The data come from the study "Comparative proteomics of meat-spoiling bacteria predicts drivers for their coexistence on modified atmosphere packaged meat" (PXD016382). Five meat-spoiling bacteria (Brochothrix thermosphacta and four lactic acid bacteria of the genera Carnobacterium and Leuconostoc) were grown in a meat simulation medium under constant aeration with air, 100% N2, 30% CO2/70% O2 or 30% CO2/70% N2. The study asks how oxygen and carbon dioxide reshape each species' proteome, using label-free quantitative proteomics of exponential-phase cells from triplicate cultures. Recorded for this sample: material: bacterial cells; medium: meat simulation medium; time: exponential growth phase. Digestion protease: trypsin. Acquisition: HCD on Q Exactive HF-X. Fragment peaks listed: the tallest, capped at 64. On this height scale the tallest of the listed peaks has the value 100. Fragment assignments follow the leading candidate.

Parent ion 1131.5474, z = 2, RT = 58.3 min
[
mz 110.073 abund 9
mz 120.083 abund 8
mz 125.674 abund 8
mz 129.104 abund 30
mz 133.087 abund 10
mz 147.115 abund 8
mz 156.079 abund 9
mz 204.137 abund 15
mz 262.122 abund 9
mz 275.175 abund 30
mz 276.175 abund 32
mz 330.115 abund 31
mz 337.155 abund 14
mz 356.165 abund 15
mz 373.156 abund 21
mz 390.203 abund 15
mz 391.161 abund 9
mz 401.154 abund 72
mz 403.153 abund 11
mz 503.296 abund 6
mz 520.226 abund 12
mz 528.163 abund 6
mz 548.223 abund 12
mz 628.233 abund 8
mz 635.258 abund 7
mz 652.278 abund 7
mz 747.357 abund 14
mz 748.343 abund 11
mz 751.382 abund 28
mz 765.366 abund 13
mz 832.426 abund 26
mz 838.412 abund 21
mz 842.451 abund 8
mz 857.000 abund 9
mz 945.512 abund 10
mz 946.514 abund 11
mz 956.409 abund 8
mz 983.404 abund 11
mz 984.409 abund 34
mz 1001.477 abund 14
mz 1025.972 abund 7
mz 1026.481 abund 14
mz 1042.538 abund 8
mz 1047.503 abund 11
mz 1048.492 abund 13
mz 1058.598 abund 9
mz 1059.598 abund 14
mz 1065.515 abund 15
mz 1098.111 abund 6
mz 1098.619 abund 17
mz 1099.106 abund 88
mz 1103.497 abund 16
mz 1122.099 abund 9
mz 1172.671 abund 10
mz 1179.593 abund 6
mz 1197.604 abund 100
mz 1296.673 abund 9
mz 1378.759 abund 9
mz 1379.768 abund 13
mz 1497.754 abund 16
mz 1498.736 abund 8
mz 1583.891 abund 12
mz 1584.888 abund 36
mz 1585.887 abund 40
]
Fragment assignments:
m/z 110.07: imm H
m/z 120.08: imm F
m/z 156.08: y1
m/z 356.17: y3
m/z 373.16: b3-H2O
m/z 391.16: b3
m/z 520.23: b4-H2O
m/z 635.26: b5-NH3
m/z 652.28: b5
m/z 747.36: b6-H2O
m/z 748.34: b6-NH3
m/z 751.38: y7
m/z 765.37: b6
m/z 838.41: y8
m/z 1001.48: y9
m/z 1047.50: b9-H2O
m/z 1048.49: b9-NH3
m/z 1065.52: b9
m/z 1179.59: y11-H2O
m/z 1197.60: y11
m/z 1296.67: y12
m/z 1497.75: y14
Peptide candidates: {"EFNFNISNVPVYSPNAIAEH": "probable, 90%"}
Precursor mass error: +2.2 ppm
Share of listed intensity explained: 33%
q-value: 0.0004